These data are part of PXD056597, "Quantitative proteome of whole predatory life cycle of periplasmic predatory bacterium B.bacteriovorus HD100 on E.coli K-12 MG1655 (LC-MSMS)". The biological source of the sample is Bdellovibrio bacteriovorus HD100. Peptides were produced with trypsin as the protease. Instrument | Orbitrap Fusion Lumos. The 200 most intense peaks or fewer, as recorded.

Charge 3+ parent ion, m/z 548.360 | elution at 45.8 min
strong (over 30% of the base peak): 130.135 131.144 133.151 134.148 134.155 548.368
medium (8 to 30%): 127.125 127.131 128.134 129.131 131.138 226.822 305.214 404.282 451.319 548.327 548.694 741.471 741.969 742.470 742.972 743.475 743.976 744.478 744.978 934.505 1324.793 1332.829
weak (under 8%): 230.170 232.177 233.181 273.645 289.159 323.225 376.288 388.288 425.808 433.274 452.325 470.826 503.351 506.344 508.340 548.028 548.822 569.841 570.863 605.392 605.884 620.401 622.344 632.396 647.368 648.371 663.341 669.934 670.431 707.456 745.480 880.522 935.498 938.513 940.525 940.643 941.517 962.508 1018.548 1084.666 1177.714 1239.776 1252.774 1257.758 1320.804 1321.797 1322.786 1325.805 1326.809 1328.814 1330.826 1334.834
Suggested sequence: [+304.2071]-VVEAGK[+304.2071]K[+304.2071] - 0.99
Calculated mass: 1642.0599 Da
Matched intensity: 43%
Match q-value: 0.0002
Protein: DUF4442 domain-containing protein (Bd2157, Q6ML61)
Neutral mass: 1642.058 Da
Order not shown by the fragments: G5-K6
Peak annotations: 451.32 -> y1; 940.64 -> y3; 470.83 -> y3²⁺; 506.34 -> y4²⁺; 570.86 -> y5²⁺; 620.40 -> y6²⁺; 404.28 -> b1; 503.35 -> b2; 632.40 -> b3; 376.29 -> a1; 305.21 -> intact tag; 127.13 -> reporter; 127.13 -> reporter; 128.13 -> reporter; 129.13 -> reporter; 130.14 -> reporter; 131.14 -> reporter; 131.14 -> reporter; 133.15 -> reporter; 134.15 -> reporter; 134.16 -> reporter; 452.33 -> y1+i